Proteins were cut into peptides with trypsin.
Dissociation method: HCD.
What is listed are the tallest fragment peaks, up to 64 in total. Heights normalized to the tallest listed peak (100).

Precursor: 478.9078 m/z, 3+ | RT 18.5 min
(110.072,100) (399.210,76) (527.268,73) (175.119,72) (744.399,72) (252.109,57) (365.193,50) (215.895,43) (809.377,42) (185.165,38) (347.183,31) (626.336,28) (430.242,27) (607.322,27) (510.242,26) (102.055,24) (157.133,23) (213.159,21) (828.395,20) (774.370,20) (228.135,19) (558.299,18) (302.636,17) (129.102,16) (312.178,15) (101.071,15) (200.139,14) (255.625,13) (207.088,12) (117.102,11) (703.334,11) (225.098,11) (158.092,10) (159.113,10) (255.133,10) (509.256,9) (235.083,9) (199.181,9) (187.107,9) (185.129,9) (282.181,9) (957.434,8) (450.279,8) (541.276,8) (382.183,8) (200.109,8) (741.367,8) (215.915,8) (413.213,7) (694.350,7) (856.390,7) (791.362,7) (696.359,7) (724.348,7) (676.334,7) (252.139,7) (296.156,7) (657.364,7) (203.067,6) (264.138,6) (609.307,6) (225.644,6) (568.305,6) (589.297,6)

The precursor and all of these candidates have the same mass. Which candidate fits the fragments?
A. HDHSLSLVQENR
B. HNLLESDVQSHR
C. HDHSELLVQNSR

Candidate B.

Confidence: 99%
Identified fragments: 101.071 (Imm-Q), 102.055 (Imm-E), 110.072 (Imm-H), 158.092 (y1-NH3), 175.119 (y1), 200.109 (y3(2+)), 200.139 (internal NL-CO), 203.067 (internal SD), 207.088 (internal SH-H2O), 225.098 (internal SH), 228.135 (internal NL), 235.083 (b2-NH3), 252.109 (b2), 255.133 (y4-H2O(2+)), 255.625 (y4-NH3(2+)), 264.138 (y4(2+)), 312.178 (y2), 347.183 (b3-H2O), 365.193 (b3), 382.183 (y3-NH3), 399.210 (y3), 509.256 (y4-H2O), 510.242 (y4-NH3), 527.268 (y4), 607.322 (b5), 609.307 (y5-NH3), 626.336 (y5), 676.334 (b6-H2O), 694.350 (b6), 741.367 (y6), 791.362 (b7-H2O), 809.377 (b7), 828.395 (y7), 957.434 (y8)